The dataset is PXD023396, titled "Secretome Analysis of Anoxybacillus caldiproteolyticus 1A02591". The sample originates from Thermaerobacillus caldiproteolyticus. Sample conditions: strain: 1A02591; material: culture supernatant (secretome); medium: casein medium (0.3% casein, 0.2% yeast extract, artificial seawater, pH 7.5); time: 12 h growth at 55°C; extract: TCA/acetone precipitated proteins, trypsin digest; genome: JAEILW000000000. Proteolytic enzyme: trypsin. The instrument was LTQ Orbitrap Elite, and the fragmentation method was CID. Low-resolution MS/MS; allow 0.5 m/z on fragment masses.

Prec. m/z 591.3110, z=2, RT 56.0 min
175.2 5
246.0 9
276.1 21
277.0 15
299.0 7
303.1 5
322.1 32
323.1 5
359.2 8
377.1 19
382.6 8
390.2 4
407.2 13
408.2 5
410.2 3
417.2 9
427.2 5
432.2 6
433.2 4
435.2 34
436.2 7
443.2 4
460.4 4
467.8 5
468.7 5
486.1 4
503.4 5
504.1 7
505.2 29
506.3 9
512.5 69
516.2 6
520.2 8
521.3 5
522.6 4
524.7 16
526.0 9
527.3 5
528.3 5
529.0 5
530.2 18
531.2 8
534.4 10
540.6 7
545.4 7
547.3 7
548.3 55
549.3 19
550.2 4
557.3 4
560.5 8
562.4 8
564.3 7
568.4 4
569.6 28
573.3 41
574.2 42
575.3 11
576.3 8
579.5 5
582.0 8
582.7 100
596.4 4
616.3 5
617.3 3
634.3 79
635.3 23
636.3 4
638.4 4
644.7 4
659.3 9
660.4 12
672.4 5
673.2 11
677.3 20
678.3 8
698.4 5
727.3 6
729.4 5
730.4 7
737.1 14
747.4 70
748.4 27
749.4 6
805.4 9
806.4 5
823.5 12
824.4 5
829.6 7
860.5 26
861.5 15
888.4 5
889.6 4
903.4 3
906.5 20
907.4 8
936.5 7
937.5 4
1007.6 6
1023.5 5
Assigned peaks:
mz,ion
175.2,y1
276.1,y2
377.1,y3
505.2,y4
634.3,y5
747.4,y6
860.5,y7
1023.5,y8
512.5,y8++
322.1,b3
435.2,b4
548.3,b5
677.3,b6
805.4,b7
906.5,b8
1007.6,b9
359.2,y3-H2O
616.3,y5-H2O
729.4,y6-H2O
417.2,b4-H2O
530.2,b5-H2O
659.3,b6-H2O
888.4,b8-H2O
407.2,a4
520.2,a5
582.7,parent-H2O++
436.2,b4 isotope
506.3,y4 isotope
531.2,b5-H2O isotope
549.3,b5 isotope
635.3,y5 isotope
678.3,b6 isotope
748.4,y6 isotope
806.4,b7 isotope
861.5,y7 isotope
907.4,b8 isotope
Best match: SAYLLEQTTR [near certain]
Mods: none; Chemical formula: C51H84N14O18; Share of listed intensity explained: 62%; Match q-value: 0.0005; Neutral mass: 1180.607 Da; Stretches of unproven order: S1-A2